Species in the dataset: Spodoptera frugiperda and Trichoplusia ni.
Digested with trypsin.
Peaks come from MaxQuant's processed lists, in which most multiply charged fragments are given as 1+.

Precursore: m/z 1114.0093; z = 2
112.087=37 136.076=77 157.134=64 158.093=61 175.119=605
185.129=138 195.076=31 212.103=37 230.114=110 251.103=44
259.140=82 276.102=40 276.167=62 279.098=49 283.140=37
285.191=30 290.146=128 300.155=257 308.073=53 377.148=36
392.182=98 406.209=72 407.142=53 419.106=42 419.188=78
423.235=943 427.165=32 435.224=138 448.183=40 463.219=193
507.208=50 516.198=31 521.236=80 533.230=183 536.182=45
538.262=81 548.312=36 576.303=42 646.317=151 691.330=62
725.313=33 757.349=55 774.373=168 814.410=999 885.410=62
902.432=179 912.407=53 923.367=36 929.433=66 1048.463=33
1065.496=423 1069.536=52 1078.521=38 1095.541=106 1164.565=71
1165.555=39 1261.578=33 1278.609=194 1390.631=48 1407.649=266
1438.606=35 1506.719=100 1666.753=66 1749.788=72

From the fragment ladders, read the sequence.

The precursor at m/z 1114.0093, charge 2+, has a neutral mass of 2226.004 Da.

The y series is read from the C-terminus and starts from water plus a proton (19.018):
y1 175.119: +156.101 = R
y2 290.146: +115.027 = D
y3 419.188: +129.042 = E
y4 533.230: +114.042 = N
y5 646.317: +113.087 = L/I
y6 774.373: +128.056 = Q
y7 902.432: +128.059 = Q
y8 1065.496: +163.064 = Y
y9 1164.565: +99.069 = V
y10 1278.609: +114.044 = N
y11 1407.649: +129.040 = E
y12 1506.719: +99.070 = V
y13 1666.753: +160.034 = C(+57.02)
Last y -> MH+ (whole peptide): 560.26 = an open gap

The steps fix [gap 560.26]C(+57.02)VENVYQQLNEDR, where a mass stands for residues that they leave open. L = Leu or Ile.

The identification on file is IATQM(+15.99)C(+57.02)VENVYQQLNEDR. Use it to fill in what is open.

560.26 Da is IATQM(+15.99), whose residues add up to 560.263.
The whole peptide comes to 2226.005 Da, against 2226.004 measured.

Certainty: 99%
Fragment ions: 175.119 y1, 290.146 y2, 419.188 y3, 533.230 y4, 646.317 y5, 774.373 y6, 902.432 y7, 1065.496 y8, 1164.565 y9, 1278.609 y10, 1407.649 y11, 1506.719 y12, 1666.753 y13, 185.129 b2, 158.093 y1-NH3, 757.349 y6-NH3, 885.410 y7-NH3, 1048.463 y8-NH3, 1261.578 y10-NH3, 1390.631 y11-NH3, 1749.788 y14-CH4SO, 157.134 a2, 212.103 internal TQ-H2O, 230.114 internal TQ, 276.102 internal QM(+15.99), 308.073 internal M(+15.99)C(+57.02), 377.148 internal TQM(+15.99), 407.142 internal M(+15.99)C(+57.02)V, 448.183 internal ATQM(+15.99), 536.182 internal M(+15.99)C(+57.02)VE, 112.087 immonium R-NH3, 136.076 immonium Y